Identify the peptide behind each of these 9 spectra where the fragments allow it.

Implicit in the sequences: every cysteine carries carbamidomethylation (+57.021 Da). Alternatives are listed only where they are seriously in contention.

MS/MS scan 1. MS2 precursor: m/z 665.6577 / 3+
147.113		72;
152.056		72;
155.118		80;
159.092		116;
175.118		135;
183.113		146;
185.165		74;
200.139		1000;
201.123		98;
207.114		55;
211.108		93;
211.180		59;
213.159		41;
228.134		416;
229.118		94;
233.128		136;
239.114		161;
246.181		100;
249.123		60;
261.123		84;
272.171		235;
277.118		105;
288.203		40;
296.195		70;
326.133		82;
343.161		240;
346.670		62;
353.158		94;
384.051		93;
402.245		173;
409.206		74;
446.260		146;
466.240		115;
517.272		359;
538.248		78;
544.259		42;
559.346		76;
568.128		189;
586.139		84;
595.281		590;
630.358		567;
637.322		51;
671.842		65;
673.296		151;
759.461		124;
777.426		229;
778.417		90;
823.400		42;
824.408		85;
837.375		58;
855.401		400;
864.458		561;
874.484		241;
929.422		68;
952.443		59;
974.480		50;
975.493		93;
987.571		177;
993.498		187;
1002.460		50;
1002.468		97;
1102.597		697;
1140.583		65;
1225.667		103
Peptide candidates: no reliable match

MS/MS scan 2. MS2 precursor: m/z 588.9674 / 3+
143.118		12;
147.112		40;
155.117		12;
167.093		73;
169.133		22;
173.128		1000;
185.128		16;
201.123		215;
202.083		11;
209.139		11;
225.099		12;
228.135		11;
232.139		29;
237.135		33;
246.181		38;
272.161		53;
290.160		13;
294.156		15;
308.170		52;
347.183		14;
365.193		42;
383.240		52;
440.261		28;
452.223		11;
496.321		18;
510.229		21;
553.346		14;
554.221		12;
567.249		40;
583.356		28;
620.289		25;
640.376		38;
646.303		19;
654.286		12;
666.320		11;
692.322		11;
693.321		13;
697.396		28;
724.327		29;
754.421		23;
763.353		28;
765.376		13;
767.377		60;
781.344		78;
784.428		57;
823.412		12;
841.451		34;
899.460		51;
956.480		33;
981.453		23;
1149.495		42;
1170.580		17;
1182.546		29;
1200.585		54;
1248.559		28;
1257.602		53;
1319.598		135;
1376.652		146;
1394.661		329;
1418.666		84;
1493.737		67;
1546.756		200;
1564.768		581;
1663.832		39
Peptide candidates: no reliable match

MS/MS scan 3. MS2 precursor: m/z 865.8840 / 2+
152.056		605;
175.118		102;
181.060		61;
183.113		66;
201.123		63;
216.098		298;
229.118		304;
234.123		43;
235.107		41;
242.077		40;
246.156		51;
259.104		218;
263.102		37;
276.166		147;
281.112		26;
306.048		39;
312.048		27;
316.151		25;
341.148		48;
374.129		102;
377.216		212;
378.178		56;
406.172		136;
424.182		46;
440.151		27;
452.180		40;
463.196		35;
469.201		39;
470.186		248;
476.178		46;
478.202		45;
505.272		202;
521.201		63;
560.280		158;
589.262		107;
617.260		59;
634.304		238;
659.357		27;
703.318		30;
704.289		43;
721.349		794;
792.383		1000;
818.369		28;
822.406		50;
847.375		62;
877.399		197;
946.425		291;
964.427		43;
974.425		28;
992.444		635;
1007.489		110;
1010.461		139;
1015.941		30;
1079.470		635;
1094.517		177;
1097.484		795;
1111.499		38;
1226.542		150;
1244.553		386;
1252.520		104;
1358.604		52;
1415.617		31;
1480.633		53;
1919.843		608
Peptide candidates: unassigned

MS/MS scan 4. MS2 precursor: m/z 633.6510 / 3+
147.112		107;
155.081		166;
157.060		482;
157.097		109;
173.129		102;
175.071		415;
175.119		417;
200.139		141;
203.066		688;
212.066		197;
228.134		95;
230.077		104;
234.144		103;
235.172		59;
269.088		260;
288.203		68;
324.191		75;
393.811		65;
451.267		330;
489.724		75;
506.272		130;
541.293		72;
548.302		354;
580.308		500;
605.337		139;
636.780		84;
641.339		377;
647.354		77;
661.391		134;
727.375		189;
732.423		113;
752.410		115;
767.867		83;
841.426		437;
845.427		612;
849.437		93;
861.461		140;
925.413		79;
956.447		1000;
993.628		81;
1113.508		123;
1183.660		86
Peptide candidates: {"SDSDLAQHALEALSVQSK": "fairly high, 90%"}
Modifications: none; Molecular formula: C79H131N23O31; Mass error: -3.7 ppm
Identified fragments:
m/z 147.112: y1
m/z 234.144: y2
m/z 548.302: y5
m/z 661.391: y6
m/z 732.423: y7
m/z 861.461: y8
m/z 203.066: b2
m/z 175.071: a2

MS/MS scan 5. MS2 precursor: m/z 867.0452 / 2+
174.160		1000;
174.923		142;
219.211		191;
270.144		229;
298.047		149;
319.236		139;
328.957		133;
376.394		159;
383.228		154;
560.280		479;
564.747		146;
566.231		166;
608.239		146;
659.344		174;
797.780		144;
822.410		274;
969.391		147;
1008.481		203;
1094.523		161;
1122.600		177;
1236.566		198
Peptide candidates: no reliable match

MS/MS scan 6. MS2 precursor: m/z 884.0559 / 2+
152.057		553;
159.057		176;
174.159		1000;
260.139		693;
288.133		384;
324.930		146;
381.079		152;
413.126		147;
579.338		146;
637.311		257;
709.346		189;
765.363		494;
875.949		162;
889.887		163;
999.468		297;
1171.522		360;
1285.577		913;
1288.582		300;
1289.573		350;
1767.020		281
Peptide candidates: not identified

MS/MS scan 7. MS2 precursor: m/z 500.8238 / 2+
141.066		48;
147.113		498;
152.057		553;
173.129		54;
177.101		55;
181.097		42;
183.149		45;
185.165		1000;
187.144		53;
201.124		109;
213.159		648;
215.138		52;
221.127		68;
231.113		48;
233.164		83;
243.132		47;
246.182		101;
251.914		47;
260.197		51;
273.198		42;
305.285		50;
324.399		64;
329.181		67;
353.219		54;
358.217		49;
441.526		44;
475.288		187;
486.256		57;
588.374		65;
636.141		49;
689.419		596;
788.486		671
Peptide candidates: {"VLVTITNLK": "fairly high, 95%"}
Modifications: none; Molecular formula: C46H85N11O13; Mass error: +0.2 ppm
Identified fragments:
m/z 147.113: y1
m/z 260.197: y2
m/z 475.288: y4
m/z 588.374: y5
m/z 689.419: y6
m/z 788.486: y7
m/z 213.159: b2
m/z 185.165: a2
m/z 173.129: VT-CO internal
m/z 187.144: TI-CO internal
m/z 201.124: VT internal
m/z 215.138: TI internal
m/z 329.181: ITN internal

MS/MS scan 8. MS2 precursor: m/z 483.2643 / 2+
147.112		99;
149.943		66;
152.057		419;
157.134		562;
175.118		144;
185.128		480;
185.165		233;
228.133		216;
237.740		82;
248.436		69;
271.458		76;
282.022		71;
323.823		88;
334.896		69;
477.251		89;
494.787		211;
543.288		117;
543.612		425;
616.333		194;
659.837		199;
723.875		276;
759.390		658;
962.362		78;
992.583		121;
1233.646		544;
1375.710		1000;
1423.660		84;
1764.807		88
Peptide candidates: unidentified

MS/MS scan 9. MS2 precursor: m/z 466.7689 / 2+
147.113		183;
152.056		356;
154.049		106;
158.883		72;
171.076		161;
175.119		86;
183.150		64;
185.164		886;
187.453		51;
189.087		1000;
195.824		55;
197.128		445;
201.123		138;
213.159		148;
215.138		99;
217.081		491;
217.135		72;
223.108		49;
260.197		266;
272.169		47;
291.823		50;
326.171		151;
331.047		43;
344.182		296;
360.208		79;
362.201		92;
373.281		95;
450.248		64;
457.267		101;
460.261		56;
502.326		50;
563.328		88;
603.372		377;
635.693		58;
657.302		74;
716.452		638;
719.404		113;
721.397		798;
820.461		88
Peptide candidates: {"SEITEILK": "fairly high, 95%"}
Modifications: none; Molecular formula: C41H73N9O15; Mass error: +0.7 ppm
Identified fragments:
m/z 147.113: y1
m/z 260.197: y2
m/z 373.281: y3
m/z 502.326: y4
m/z 603.372: y5
m/z 716.452: y6
m/z 217.081: b2
m/z 189.087: a2
m/z 326.171: EIT-H2O internal
m/z 344.182: EIT internal
m/z 457.267: ITEI internal

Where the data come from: The sample material stems from Caenorhabditis elegans. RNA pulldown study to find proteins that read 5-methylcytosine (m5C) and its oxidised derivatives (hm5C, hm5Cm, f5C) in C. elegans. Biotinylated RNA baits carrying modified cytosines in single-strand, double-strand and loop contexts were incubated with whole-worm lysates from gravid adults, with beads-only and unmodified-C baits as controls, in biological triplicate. The protease here was trypsin. Acquisition was done on Q Exactive. Note that fragments of known charge are reported as if singly charged.